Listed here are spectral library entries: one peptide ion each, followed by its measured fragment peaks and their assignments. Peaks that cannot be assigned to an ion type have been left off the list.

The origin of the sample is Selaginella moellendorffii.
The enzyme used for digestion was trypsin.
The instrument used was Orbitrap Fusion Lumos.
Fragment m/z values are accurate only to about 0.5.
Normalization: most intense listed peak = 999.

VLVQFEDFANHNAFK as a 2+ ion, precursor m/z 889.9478
479.4 | 99 <y4> / 616.5 | 131 <y5> / 670.7 | 103 <y11++> /
716.7 | 92 <b6> / 730.5 | 202 <y6> / 734.8 | 341 <y12++> /
784.3 | 999 <y13++> / 801.6 | 270 <y7> / 802.6 | 130 <y7 13C> /
831.7 | 159 <b7 or y14-H2O++> / 948.7 | 381 <y8> / 949.7 | 217 <y8 13C> /
1046.7 | 111 <y9-NH3> / 1063.7 | 366 <y9> / 1064.7 | 251 <y9 13C> /
1192.8 | 478 <y10> / 1193.8 | 323 <y10 13C> / 1300.9 | 123 <b11> /
1301.9 | 118 <b11 13C> / 1339.9 | 545 <y11> / 1340.9 | 416 <y11 13C> /
1468.0 | 138 <y12 or b13-H2O> / 1486.0 | 126 <b13>
Chance of being right: 99%

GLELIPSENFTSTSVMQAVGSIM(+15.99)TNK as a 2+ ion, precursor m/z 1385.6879
526.5 | 55 <b5> / 766.5 | 233 <y7> / 767.6 | 67 <y7 13C> /
865.7 | 78 <y8> / 936.7 | 136 <y9 or b9-NH3> / 1064.8 | 58 <y10> /
1123.5 | 999 <y21++> / 1180.0 | 201 <y22++> / 1195.8 | 240 <y11> /
1196.9 | 150 <y11 13C> / 1294.9 | 102 <y12> / 1295.9 | 75 <y12 13C> /
1477.1 | 46 <b14> / 1570.1 | 116 <y15> / 1571.2 | 82 <y15 13C> /
1576.2 | 96 <b15> / 1671.1 | 109 <y16> / 1672.2 | 94 <y16 13C> /
1818.2 | 84 <y17> / 1835.1 | 48 <b17> / 1906.2 | 46 <b18> /
1932.2 | 93 <y18> / 1933.3 | 71 <y18 13C>
Chance of being right: 99%